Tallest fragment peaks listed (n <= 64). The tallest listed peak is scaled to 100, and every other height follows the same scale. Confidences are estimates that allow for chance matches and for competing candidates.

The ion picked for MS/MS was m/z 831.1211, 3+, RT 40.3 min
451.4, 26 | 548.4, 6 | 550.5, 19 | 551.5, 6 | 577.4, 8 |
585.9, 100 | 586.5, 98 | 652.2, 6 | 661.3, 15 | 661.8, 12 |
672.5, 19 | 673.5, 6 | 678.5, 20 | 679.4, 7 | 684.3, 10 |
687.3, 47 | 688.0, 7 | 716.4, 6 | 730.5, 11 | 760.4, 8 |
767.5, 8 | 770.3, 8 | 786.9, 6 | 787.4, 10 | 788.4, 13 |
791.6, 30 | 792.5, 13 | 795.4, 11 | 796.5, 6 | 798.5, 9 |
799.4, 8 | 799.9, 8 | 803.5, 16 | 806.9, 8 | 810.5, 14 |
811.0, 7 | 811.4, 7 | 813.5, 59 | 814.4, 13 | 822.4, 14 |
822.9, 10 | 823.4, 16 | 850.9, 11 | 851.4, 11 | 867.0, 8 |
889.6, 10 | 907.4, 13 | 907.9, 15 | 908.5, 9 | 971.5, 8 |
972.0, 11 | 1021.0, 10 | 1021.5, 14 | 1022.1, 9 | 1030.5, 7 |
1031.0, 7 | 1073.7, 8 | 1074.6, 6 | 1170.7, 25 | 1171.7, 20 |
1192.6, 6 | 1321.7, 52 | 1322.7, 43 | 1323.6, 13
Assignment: SSEEPTEK(tmtpro)EPPGQLQVK(tmtpro)
Confidence: very strong, 99%
Also possible: n/a
Chemical formula: C96[13C]14H181N23[15N]4O37
Error: -1.9 ppm
Explained intensity: 47%
Cleavages seen: 10 of 16
Species: Homo sapiens
Measured neutral mass: 2490.341 Da
Matched peaks:
  585.9 y8 2+
  1321.7 b9
  687.3 y13 3+
  1322.7 b9 13C
  791.6 y4
  451.4 y1
  1170.7 y8
  678.5 y3
  1171.7 y8 13C
  550.5 y2
  661.3 b9 2+
  907.9 b14 2+
  792.5 y4 13C
  850.9 b13 2+
  787.4 b12 2+
  760.4 b7
  1073.7 y7
  971.5 b15 2+
  679.4 y3 13C
  1192.6 b8
  1074.6 y7 13C
  551.5 y2 13C

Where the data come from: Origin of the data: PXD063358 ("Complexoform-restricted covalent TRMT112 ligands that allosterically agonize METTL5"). Species of origin: Homo sapiens. Conditions of this sample: strain: Ramos; material: cells; extract: streptavidin enrichment of probe-labelled proteins (protein-directed ABPP); method: TMT multiplex, MS3, Orbitrap; multiplexed conditions: DMSO or competitors FWG-1A, FWG-1B, FWG-2A, FWG-2B (50 µM, 3 h) followed by alkyne probes FWG-3A, FWG-3B, FWG-4A, FWG-4B (10 µM, 1 h); fraction: 05. The protease used was trypsin. Fragmentation was carried out by CID. Low-resolution MS/MS; allow 0.5 m/z on fragment masses.